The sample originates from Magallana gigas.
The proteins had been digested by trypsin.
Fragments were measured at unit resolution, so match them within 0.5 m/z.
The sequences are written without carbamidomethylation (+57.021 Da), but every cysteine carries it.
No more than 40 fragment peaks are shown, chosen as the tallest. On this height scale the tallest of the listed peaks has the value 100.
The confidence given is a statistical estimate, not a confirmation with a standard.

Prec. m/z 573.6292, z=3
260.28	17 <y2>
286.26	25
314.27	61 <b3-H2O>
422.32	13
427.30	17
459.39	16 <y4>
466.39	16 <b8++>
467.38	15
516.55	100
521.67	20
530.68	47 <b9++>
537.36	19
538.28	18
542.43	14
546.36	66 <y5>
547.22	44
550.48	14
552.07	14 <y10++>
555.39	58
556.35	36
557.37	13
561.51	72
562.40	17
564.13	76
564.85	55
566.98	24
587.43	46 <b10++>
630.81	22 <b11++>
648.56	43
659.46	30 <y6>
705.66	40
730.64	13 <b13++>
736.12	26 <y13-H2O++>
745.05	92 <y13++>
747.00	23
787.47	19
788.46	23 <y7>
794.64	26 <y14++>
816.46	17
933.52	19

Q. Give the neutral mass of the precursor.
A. Multiplying (m/z − 1.00728) by 3 gives a neutral mass of 1717.866 Da.

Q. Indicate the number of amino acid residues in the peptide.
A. It contains 15 residues.

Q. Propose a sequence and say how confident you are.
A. MVTREEGQELSAQLK [near certain, 99%]